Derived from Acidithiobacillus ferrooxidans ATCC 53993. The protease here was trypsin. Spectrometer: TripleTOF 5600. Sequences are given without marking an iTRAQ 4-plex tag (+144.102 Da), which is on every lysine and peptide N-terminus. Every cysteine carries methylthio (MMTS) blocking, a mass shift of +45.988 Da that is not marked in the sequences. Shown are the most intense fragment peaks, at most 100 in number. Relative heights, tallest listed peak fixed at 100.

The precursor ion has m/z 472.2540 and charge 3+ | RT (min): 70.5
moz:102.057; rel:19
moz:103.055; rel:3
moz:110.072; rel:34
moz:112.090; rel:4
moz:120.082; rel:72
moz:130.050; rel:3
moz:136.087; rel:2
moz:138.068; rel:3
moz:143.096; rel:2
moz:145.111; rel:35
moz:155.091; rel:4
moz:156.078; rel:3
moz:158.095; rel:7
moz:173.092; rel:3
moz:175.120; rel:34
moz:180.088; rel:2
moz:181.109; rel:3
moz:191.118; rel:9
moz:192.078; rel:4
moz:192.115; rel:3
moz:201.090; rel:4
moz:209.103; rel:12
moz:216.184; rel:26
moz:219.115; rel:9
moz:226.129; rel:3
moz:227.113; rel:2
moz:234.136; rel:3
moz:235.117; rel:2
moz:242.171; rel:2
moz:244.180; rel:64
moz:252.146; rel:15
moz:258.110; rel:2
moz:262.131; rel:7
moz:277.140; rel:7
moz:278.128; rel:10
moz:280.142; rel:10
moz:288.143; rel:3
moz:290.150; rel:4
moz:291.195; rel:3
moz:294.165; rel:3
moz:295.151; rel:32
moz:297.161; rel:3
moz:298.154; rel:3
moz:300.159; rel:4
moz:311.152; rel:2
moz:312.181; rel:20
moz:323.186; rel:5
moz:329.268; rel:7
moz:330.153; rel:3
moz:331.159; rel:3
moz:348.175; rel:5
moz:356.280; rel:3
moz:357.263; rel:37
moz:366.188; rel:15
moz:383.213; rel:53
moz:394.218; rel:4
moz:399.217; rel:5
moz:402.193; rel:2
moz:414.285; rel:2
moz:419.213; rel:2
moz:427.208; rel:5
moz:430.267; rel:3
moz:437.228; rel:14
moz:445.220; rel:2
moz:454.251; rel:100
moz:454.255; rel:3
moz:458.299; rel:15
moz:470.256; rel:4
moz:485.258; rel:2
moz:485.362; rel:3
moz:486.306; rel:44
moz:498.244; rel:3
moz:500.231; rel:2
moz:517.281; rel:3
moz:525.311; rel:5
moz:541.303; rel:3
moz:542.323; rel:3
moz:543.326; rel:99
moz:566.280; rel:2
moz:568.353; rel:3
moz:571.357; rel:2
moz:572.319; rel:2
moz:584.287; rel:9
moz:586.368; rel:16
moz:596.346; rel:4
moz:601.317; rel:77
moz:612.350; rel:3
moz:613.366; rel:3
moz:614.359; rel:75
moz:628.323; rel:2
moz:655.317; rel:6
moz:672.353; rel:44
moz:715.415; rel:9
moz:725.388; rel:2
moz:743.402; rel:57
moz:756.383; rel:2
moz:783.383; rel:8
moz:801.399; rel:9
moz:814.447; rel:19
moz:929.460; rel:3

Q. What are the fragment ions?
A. 175.12 [y1] | 312.18 [y2] | 383.21 [y3] | 192.12 [y3²⁺] | 454.25 [y4] | 601.32 [y5] | 672.35 [y6] | 801.40 [y7] | 929.46 [y9] | 244.18 [b1] | 357.26 [b2] | 486.31 [b3] | 543.33 [b4] | 614.36 [b5] | 743.40 [b6] | 814.45 [b7] | 158.10 [y1-NH3] | 294.17 [y2-H2O] | 295.15 [y2-NH3] | 366.19 [y3-NH3] | 437.23 [y4-NH3] | 219.12 [y4-NH3²⁺] | 584.29 [y5-NH3] | 783.38 [y7-H2O] | 525.31 [b4-H2O] | 596.35 [b5-H2O] | 725.39 [b6-H2O] | 216.18 [a1] | 329.27 [a2] | 586.37 [a5] | 715.42 [a6] | 181.11 [internal AH-CO] | 209.10 [internal AH] | 258.11 [internal EGA] | 280.14 [internal AAH] | 290.15 [internal AFA] | 427.21 [internal FAAH] | 102.06 [immonium E] | 110.07 [immonium H] | 120.08 [immonium F] | 145.11 [tag ion]

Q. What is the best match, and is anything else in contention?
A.
1. VIEGAEAFAAHR (99%)

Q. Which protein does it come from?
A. FprA family A-type flavoprotein (DN052_14570, A0A2W1K0I8), residues 174 to 185.

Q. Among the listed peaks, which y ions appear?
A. y1, y2, y3, y4, y5, y6, y7 and y9.